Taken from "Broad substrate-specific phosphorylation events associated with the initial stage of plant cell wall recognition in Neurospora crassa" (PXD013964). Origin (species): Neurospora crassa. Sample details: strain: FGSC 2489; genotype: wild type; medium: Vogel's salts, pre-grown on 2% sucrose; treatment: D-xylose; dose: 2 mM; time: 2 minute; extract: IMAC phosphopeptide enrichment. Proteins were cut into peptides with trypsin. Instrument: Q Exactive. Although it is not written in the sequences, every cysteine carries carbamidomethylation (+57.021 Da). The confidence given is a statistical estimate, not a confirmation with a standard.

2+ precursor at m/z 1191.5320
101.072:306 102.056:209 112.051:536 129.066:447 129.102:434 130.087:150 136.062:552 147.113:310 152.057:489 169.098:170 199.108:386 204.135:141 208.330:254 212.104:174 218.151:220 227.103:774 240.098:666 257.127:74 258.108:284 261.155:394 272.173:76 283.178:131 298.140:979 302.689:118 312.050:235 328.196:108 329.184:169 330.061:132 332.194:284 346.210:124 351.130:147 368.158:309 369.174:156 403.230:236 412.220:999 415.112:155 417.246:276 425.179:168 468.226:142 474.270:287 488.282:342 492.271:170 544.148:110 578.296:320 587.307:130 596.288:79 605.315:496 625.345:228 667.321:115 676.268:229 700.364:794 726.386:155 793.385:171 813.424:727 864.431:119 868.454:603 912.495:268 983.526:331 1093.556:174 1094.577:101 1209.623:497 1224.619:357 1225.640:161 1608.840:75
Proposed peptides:
1) KAET[Phospho]PS[Phospho]PVSTPASTPAPEAAAGGK - fair, 65%
2) KAET[Phospho]PSPVST[Phospho]PASTPAPEAAAGGK - speculative, 20%
3) KAET[Phospho]PSPVS[Phospho]TPASTPAPEAAAGGK - speculative, 10%
Measured neutral mass: 2381.049 Da
Matched peaks (first sequence): 102.056 immonium E, 129.102 y1-H2O, 130.087 y1-NH3, 147.113 y1, 204.135 y2, 257.127 int AAGG, 261.155 y3, 298.140 int APE, 329.184 b3, 332.194 y4, 403.230 y5, 412.220 b4-H3PO4, 474.270 y6, 676.268 b6-H3PO4, 700.364 y8, 868.454 y10, 1224.619 y14, 1608.840 y18